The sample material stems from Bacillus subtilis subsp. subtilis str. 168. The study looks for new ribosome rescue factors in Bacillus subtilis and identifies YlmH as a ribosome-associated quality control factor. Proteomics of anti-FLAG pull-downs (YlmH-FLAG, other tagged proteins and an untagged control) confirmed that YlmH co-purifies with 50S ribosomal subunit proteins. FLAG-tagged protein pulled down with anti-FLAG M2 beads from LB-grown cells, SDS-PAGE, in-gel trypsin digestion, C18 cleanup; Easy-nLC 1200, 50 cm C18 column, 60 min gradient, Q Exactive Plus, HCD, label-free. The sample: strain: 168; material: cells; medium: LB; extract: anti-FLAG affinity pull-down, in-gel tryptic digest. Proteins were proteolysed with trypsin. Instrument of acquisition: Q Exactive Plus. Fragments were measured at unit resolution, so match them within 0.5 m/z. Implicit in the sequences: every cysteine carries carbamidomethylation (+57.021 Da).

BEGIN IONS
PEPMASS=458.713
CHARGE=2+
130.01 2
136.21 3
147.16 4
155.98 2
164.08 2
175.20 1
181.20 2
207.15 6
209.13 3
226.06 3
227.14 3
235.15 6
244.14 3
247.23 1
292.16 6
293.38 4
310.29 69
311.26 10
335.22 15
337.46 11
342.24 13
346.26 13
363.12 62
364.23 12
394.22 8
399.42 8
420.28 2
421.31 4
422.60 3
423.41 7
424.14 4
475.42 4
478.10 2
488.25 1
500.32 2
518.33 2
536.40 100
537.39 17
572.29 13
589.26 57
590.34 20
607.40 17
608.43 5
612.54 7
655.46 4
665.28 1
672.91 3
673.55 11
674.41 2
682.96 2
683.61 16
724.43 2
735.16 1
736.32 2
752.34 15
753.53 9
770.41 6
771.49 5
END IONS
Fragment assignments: 147.16 is y1, 310.29 is y2, 536.40 is y4, 673.55 is y5, 337.46 is y5²⁺, 394.22 is y6²⁺, 244.14 is b2, 607.40 is b5, 421.31 is y3-H2O, 518.33 is y4-H2O, 655.46 is y5-H2O, 227.14 is b2-NH3, 363.12 is b3-H2O, 589.26 is b5-H2O, 752.34 is b6-H2O, 136.21 is imm. Y, 537.39 is y4 iso1, 608.43 is b5 iso1, 674.41 is y5 iso1, 753.53 is b6-H2O iso1
Candidate: ENHPEYK (0.99)
Modified residues: none
Molecular formula: C40H57N11O14
Intensity explained: 66%
Backbone bonds with an ion: 5 of 6
Protein's organism: Bacillus subtilis
Measured neutral mass: 915.411 Da
Order taken from the database: P4-E5